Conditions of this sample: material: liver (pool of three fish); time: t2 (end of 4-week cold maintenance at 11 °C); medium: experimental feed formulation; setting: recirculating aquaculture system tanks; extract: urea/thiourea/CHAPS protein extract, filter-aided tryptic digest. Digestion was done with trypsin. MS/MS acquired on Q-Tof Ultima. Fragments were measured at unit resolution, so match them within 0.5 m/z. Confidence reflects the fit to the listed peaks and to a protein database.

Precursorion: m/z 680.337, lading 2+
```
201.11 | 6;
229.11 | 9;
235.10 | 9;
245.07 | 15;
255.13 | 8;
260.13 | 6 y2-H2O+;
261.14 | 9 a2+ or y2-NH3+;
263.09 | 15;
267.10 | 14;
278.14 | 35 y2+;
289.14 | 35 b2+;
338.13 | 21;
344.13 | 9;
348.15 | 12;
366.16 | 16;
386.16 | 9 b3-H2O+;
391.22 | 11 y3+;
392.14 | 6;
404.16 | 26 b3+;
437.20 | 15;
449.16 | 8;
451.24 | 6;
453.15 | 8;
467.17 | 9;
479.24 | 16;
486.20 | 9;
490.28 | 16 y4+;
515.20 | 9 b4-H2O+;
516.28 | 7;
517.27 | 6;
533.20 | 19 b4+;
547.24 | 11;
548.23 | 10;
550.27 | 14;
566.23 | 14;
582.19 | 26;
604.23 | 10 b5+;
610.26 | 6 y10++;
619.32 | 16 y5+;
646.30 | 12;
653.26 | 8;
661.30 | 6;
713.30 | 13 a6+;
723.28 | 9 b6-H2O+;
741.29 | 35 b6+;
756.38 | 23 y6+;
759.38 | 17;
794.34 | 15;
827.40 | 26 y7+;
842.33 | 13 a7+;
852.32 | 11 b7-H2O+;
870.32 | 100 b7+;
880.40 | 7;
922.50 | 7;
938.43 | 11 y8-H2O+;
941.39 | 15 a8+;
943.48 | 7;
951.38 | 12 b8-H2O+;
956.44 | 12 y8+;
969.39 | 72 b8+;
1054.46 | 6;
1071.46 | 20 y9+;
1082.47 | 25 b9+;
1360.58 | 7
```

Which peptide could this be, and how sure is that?
* [Formyl]-LFDEAHEVIMK | 90%

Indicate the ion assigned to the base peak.
At m/z 870.32: b7+, corresponding to the first 7 residues (LFDEAHE), charge 1+.

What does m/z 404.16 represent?
mz=404.16; ion=b3+; description=the first 3 residues (LFD), charge 1+

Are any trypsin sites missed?
None present.

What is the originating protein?
glutathione transferase (gstt1a, A0A671X715), residues 246 to 256.